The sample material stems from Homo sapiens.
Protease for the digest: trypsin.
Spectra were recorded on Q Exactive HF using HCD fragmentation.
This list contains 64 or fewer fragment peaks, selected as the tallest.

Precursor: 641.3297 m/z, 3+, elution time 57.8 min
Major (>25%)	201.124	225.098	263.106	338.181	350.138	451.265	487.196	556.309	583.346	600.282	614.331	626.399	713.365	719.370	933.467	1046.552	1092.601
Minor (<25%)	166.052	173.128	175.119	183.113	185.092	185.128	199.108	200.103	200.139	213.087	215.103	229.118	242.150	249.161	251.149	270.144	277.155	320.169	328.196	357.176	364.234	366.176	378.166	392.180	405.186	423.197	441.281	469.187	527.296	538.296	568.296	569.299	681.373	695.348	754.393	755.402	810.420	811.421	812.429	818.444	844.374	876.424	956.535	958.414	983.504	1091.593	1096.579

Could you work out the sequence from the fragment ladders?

The precursor ion (m/z 641.3297, charge 3+) has a neutral mass of 1920.967 Da.

y series | from C-terminus | start H2O + H+ (19.018):
y1 166.052: +147.034 = M(+15.99)
y2 263.106: +97.054 = P
y3 350.138: +87.032 = S
y4 487.196: +137.058 = H
y5 600.282: +113.086 = L/I
y6 713.365: +113.083 = L/I
y7 876.424: +163.059 = Y
Last y ion to MH+: 1045.55 = a gap of unknown composition

b series read N-terminus first; origin at a proton (1.007):
b2 200.139: +199.132 = a gap that may be A + K (this step gives no order)
b3 328.196: +128.057 = Q
b4 441.281: +113.085 = L/I
b5 556.309: +115.028 = D
b6 719.370: +163.061 = Y
b7 818.444: +99.074 = V
b8 933.467: +115.023 = D
b9 1046.552: +113.085 = L/I

The steps fix [gap 199.132]QLDYVDLYLLHSPM(+15.99), where a mass stands for residues that they leave open. L is written for L/I.

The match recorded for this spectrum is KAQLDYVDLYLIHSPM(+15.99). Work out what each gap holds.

KA accounts for the 199.132 gap (calc. 199.132).
Its calculated mass is 1920.966 Da, and the precursor gives 1920.967.

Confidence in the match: firm, 99%
Interpreted peaks: [(166.052, "y(1)"), (263.106, "y(2)"), (350.138, "y(3)"), (487.196, "y(4)"), (600.282, "y(5)"), (713.365, "y(6)"), (876.424, "y(7)"), (200.139, "b(2)"), (328.196, "b(3)"), (441.281, "b(4)"), (556.309, "b(5)"), (719.370, "b(6)"), (818.444, "b(7)"), (933.467, "b(8)"), (1046.552, "b(9)"), (199.108, "y(2)-CH4SO"), (423.197, "y(4)-CH4SO"), (469.187, "y(4)-H2O"), (695.348, "y(6)-H2O"), (812.429, "y(7)-CH4SO"), (183.113, "b(2)-NH3"), (538.296, "b(5)-H2O"), (270.144, "b(5)-NH3++"), (185.092, "internal-SP"), (200.103, "internal-AQ"), (201.124, "internal-LD-CO"), (215.103, "internal-VD"), (225.098, "internal-HS"), (229.118, "internal-LD"), (242.150, "internal-QL"), (249.161, "internal-LY-CO"), (251.149, "internal-IH"), (277.155, "internal-LY"), (320.169, "internal-IHS-H2O"), (338.181, "internal-IHS"), (357.176, "internal-QLD"), (364.234, "internal-LIH"), (378.166, "internal-DYV"), (392.180, "internal-LDY"), (451.265, "internal-LIHS"), (527.296, "internal-YLIH")]